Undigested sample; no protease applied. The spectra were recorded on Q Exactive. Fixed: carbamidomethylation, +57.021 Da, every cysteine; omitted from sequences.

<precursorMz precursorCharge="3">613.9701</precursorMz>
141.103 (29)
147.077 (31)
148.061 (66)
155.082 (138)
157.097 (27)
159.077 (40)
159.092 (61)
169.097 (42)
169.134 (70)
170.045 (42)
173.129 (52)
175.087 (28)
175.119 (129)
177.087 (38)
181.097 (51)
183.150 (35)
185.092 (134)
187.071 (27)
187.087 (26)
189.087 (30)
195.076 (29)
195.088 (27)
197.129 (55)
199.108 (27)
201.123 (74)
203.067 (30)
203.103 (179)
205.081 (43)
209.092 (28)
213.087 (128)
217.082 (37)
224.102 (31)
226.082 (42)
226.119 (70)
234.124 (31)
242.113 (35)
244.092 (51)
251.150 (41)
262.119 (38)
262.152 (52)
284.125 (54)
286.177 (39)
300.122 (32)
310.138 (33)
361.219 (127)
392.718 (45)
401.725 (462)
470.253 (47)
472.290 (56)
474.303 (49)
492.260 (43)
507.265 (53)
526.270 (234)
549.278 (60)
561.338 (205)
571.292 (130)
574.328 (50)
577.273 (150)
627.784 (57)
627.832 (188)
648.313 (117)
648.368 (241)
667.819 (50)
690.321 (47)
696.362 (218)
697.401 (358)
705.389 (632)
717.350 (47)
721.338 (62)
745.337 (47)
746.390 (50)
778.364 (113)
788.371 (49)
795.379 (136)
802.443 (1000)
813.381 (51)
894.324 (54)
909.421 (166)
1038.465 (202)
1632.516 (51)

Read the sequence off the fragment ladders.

Precursor neutral mass is 1838.888 Da (m/z 613.9701, charge state 3+).

Series: y; read from: C-terminus; start: water plus a proton (19.018):
y1 175.119: +156.101 = R
y2 262.152: +87.033 = S
y3 361.219: +99.067 = V
y4 474.303: +113.084 = L/I
y5 561.338: +87.035 = S
y6 648.368: +87.030 = S
y7 705.389: +57.021 = G
y8 802.443: +97.054 = P
Last y ion to whole peptide (MH+): 1037.45 = an unread stretch

Take a proton (1.007) as the start and read the b series from the N-terminus:
b2 155.082: +154.075 = possibly G + P
b ion 577.273: +422.191 = an unread stretch
b ion 648.313: +71.040 = A
b ion 795.379: +147.066 = F
b ion 909.421: +114.042 = N
b ion 1038.465: +129.044 = E

These steps get as far as [154.075 Da][422.191 Da]AFNEPGSSLVSR, leaving the gaps open. Each L may be isoleucine.

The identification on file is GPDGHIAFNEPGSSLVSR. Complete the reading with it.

Gap 154.075 -> GP (154.074)
Gap 422.191 -> DGHI (422.191)
Peptide mass: 1838.891 Da (calculated).

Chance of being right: 99%
Peak annotations: 175.119 is y1; 262.152 is y2; 361.219 is y3; 474.303 is y4; 561.338 is y5; 648.368 is y6; 705.389 is y7; 802.443 is y8; 401.725 is y8²⁺; 155.082 is b2; 577.273 is b6; 648.313 is b7; 795.379 is b8; 909.421 is b9; 1038.465 is b10; 392.718 is y8-H2O²⁺; 242.113 is a3; 549.278 is a6; 173.129 is internal SL-CO; 185.092 is internal PD-CO; 195.088 is internal GH; 201.123 is internal SL; 213.087 is internal PD; 226.082 is internal NE-H2O; 234.124 is internal FN-CO; 244.092 is internal NE; 251.150 is internal HI; 262.119 is internal FN; 284.125 is internal EPG